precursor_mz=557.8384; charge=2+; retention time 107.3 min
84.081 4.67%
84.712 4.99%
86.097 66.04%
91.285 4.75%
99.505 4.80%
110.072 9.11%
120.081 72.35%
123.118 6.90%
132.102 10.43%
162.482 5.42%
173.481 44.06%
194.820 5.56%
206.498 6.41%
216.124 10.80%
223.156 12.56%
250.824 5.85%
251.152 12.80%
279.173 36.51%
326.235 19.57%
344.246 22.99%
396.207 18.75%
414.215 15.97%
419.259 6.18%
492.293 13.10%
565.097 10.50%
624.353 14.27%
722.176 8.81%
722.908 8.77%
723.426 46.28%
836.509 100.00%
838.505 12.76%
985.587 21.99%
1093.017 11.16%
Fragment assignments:
132.10	y1 +I
279.17	y2 +F
251.15	b2 +HI
414.22	b3 +Y
624.35	b5 +PI
723.43	b6 +V
836.51	b7 +I
492.29	b8²⁺ +F
396.21	b3-H2O
223.16	a2
86.10	imm. L/I
110.07	imm. H
120.08	imm. F
Best candidate: HIYPIVIFI
Confidence: 99%
Molecular formula: C58H87N11O11 | Error: +3.2 ppm | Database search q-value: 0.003 | Neutral mass: 1113.662 Da

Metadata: The analysed material came from Homo sapiens. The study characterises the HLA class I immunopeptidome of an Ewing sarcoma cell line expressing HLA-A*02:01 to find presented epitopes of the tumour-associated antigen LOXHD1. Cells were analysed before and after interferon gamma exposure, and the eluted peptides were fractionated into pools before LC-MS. Conditions of this sample: run type: fraction series; strain: SK-N-MC expressing HLA-A*02:01; material: cells; health: Ewing sarcoma; treatment: untreated; extract: HLA class I peptides (bb7.2 immunoprecipitation); fraction: 4. These are peptides measured without any protease digest. Instrument for these spectra: Orbitrap Fusion.